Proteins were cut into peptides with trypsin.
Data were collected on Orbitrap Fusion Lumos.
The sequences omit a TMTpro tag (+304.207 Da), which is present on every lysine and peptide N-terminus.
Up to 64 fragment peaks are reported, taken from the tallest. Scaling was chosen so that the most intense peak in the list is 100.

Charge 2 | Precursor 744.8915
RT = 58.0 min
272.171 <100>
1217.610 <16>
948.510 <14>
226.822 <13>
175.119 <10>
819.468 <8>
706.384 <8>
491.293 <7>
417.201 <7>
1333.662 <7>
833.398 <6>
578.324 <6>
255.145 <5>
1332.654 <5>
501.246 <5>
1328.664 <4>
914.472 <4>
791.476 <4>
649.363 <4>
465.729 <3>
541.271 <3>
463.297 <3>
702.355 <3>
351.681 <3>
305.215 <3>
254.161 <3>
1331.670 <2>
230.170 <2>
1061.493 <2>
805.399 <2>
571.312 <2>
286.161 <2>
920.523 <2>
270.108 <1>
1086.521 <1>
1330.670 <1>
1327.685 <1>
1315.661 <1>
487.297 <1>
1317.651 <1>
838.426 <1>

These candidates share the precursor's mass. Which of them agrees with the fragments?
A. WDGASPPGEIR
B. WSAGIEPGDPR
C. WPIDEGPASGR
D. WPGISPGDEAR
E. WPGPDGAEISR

Candidate B, WSAGIEPGDPR. Matched b and y ion counts: 4 for A, 10 for B, 2 for C, 2 for D and 3 for E.

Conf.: high
Labelled peaks: 175.119 (y1); 272.171 (y2); 541.271 (y5); 491.293 (b1); 578.324 (b2); 649.363 (b3); 706.384 (b4); 819.468 (b5); 948.510 (b6); 1217.610 (b9); 254.161 (y2-H2O); 255.145 (y2-NH3); 463.297 (a1); 791.476 (a5); 270.108 (int PGD); 305.215 (cleaved tag)